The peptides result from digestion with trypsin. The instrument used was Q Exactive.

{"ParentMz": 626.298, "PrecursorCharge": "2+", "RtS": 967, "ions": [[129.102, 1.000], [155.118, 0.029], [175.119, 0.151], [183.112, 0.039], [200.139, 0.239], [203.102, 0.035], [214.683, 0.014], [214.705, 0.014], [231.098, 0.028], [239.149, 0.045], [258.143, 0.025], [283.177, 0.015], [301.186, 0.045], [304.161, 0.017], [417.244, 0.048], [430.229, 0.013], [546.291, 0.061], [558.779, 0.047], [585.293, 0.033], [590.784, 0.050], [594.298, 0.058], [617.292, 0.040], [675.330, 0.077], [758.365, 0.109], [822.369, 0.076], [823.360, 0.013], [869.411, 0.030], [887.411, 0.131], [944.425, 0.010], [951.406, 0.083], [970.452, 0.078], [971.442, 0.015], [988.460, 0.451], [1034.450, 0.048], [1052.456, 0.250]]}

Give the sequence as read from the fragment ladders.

The neutral mass is 1250.581 Da for the 2+ precursor at m/z 626.298.

Reading the y ions from the C-terminus, with water plus a proton (19.018) as the start:
y1 175.119: +156.101 = R
y2 304.161: +129.042 = E
y3 417.244: +113.083 = L/I
y4 546.291: +129.047 = E
y5 675.330: +129.039 = E
y6 822.369: +147.039 = M(+15.99)
y7 951.406: +129.037 = E
y8 1052.456: +101.050 = T
Final y -> MH+: 199.13 = a gap that fits A + K (order open)

b-ion ladder, read starting at the N-terminus, from a single proton (1.007):
b2 200.139: +199.132 = a gap that fits A + K (order open)
b3 301.186: +101.047 = T
b4 430.229: +129.043 = E

That gives (199.132 Da)TEM[Oxidation]EELER; these steps do not settle the rest. Any L could be I.

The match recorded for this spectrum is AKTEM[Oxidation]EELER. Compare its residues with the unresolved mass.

Gap 199.132 -> AK (199.132)
Its calculated mass is 1250.581 Da, and the precursor gives 1250.581.

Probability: 0.99
Annotated peaks: 988.460 is y8-CH4SO; 1052.456 is y8; 200.139 is b2; 175.119 is y1; 887.411 is y7-CH4SO; 758.365 is y6-CH4SO; 951.406 is y7; 675.330 is y5; 822.369 is y6; 546.291 is y4; 594.298 is precursor-CH4SO 2+; 590.784 is y9 2+; 417.244 is y3; 1034.450 is y8-H2O; 558.779 is y9-CH4SO 2+; 301.186 is b3; 617.292 is precursor-H2O 2+; 183.112 is b2-NH3; 304.161 is y2; 283.177 is b3-H2O; 430.229 is b4